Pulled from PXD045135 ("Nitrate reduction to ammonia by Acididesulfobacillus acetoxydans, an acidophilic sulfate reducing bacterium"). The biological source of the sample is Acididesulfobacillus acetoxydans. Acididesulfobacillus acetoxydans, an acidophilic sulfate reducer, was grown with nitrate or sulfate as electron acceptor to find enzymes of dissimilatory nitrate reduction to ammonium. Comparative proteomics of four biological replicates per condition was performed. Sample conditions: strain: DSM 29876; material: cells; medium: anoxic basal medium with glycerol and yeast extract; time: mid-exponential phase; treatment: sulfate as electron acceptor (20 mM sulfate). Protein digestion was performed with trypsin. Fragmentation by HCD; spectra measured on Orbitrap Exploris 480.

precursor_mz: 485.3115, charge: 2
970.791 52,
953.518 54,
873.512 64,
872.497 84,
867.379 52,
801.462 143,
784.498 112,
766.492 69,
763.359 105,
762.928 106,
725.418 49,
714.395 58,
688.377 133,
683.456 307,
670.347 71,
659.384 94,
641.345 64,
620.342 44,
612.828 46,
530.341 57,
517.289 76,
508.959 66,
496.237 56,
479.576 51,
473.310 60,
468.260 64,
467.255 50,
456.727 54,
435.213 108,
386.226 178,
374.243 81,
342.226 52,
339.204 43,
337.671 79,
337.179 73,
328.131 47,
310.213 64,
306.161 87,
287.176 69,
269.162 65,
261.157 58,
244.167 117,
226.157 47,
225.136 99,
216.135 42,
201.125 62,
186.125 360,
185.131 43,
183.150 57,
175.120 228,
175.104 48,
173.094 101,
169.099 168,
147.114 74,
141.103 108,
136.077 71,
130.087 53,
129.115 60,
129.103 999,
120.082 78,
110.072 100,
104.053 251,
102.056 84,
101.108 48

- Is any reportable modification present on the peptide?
  Nope.

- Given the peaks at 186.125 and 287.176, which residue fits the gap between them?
  The peaks are 101.051 apart, matching threonine (T) with residue mass 101.048.

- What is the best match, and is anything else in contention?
  GKTPIVLNK [0.99]

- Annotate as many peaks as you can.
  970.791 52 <unassigned>,
953.518 54 <unassigned>,
873.512 64 <unassigned>,
872.497 84 <unassigned>,
867.379 52 <unassigned>,
801.462 143 <unassigned>,
784.498 112 <y7>,
766.492 69 <y7-H2O>,
763.359 105 <unassigned>,
762.928 106 <unassigned>,
725.418 49 <unassigned>,
714.395 58 <unassigned>,
688.377 133 <unassigned>,
683.456 307 <y6>,
670.347 71 <unassigned>,
659.384 94 <unassigned>,
641.345 64 <unassigned>,
620.342 44 <unassigned>,
612.828 46 <unassigned>,
530.341 57 <unassigned>,
517.289 76 <unassigned>,
508.959 66 <unassigned>,
496.237 56 <unassigned>,
479.576 51 <unassigned>,
473.310 60 <y4>,
468.260 64 <unassigned>,
467.255 50 <unassigned>,
456.727 54 <unassigned>,
435.213 108 <unassigned>,
386.226 178 <unassigned>,
374.243 81 <y3>,
342.226 52 <y6^2>,
339.204 43 <unassigned>,
337.671 79 <unassigned>,
337.179 73 <unassigned>,
328.131 47 <unassigned>,
310.213 64 <int(PIV)>,
306.161 87 <unassigned>,
287.176 69 <b3>,
269.162 65 <b3-H2O>,
261.157 58 <y2>,
244.167 117 <unassigned>,
226.157 47 <unassigned>,
225.136 99 <unassigned>,
216.135 42 <unassigned>,
201.125 62 <unassigned>,
186.125 360 <b2>,
185.131 43 <unassigned>,
183.150 57 <unassigned>,
175.120 228 <unassigned>,
175.104 48 <unassigned>,
173.094 101 <unassigned>,
169.099 168 <b2-NH3>,
147.114 74 <y1>,
141.103 108 <unassigned>,
136.077 71 <unassigned>,
130.087 53 <y1-NH3>,
129.115 60 <unassigned>,
129.103 999 <y1-H2O>,
120.082 78 <unassigned>,
110.072 100 <unassigned>,
104.053 251 <unassigned>,
102.056 84 <unassigned>,
101.108 48 <immonium K>

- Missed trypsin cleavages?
  Uncut after K2; total 1.

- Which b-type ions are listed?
  b2 and b3.